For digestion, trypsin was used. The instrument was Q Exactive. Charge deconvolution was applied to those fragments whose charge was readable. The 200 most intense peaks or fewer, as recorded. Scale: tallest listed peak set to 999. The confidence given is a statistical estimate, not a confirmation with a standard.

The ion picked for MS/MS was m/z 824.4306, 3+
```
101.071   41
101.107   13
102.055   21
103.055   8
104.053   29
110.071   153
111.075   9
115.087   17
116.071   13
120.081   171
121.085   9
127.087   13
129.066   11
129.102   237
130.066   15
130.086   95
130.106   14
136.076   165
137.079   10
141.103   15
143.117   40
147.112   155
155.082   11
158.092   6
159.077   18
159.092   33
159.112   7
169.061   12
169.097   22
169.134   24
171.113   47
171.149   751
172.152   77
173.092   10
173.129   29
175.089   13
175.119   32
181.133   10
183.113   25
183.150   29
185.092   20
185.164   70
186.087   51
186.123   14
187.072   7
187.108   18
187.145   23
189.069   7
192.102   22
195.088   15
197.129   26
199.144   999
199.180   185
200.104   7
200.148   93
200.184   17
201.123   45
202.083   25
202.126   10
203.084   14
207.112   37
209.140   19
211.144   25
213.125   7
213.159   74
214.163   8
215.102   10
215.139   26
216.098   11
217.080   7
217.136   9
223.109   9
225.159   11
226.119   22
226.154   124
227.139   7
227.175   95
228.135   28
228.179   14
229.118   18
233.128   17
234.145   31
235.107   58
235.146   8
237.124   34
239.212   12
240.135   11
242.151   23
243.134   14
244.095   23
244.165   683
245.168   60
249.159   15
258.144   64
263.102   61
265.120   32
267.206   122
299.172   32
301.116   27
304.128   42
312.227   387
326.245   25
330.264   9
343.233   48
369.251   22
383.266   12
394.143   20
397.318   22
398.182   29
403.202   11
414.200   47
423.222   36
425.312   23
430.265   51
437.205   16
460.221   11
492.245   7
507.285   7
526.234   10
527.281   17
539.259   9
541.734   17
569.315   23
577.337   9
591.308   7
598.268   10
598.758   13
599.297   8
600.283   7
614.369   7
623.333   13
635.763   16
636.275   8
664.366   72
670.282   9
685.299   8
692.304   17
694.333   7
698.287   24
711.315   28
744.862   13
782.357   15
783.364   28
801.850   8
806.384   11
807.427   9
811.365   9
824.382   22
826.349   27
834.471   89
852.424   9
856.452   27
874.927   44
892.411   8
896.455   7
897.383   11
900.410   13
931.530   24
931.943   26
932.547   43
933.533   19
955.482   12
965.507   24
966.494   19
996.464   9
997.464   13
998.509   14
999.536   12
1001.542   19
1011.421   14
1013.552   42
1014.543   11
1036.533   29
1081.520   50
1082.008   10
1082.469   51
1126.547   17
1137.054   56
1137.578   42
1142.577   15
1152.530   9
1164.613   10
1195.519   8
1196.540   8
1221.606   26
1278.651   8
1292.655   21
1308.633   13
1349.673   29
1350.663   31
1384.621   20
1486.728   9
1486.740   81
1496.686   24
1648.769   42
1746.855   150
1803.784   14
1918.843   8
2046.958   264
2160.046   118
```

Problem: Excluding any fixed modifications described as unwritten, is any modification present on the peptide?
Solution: No, none to report.

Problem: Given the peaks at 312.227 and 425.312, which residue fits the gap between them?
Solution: Measured gap 113.085 versus residue mass 113.084: a match to leucine or isoleucine (L/I).

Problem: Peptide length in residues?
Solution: 24 residues.

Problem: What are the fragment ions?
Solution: 147.11 [y1], 244.17 [y2], 343.23 [y3], 430.27 [y4], 577.34 [y5], 664.37 [y6], 834.47 [y8], 965.51 [y9], 1036.53 [y10], 1164.61 [y11], 1292.66 [y13], 1349.67 [y14], 1486.74 [y15], 1746.86 [y17], 2046.96 [y20], 2160.05 [y21], 1137.05 [y22^2], 199.14 [b2], 312.23 [b3], 425.31 [b4], 129.10 [y1-H2O], 130.09 [y1-NH3], 226.15 [y2-H2O], 227.14 [y2-NH3], 181.13 [b2-H2O], 171.15 [a2], 397.32 [a4], 129.07 [internal GA], 143.12 [internal LG-CO], 158.09 [internal GQ-CO], 159.11 [internal SV-CO], 169.10 [internal SV-H2O], 169.13 [internal VP-CO], 171.11 [internal LG], 173.13 [internal LS-CO], 175.09 [internal AM-CO], 183.11 [internal LS-H2O], 185.16 [internal VI-CO], 186.09 [internal GQ], 187.11 [internal SV], 189.07 [internal MG], 195.09 [internal HG], 197.13 [internal VP], 199.18 [internal IL-CO], 200.10 [internal QA], 201.12 [internal LS], 203.08 [internal AM], 207.11 [internal SF-CO], 213.16 [internal VI], 227.18 [internal IL], 235.11 [internal SF], 240.14 [internal GLS-H2O], 258.14 [internal GLS], 299.17 [internal LGQ], 301.12 [internal GQD], 326.25 [internal VIL], 383.27 [internal VILG], 398.18 [internal PYH], 414.20 [internal LGQD], 101.07 [Imm-Q], 101.11 [Imm-K], 104.05 [Imm-M], 110.07 [Imm-H], 120.08 [Imm-F], 136.08 [Imm-Y], 111.08 [Imm-H M+1], 121.09 [Imm-F M+1], 130.11 [y1-H2O M+1], 137.08 [Imm-Y M+1], 172.15 [a2 M+1], 200.15 [b2 M+1], 200.18 [internal IL-CO M+1], 202.13 [internal LS M+1], 214.16 [internal VI M+1], 228.18 [internal IL M+1], 245.17 [y2 M+1]

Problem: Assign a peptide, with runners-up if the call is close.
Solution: VVILGQDPYHGAGQAMGLSFSVPK
P(correct): 99%

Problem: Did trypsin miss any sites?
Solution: Zero.

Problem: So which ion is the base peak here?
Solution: The peak at m/z 199.144 belongs to b2, i.e. the first 2 residues (VV), charge 1+.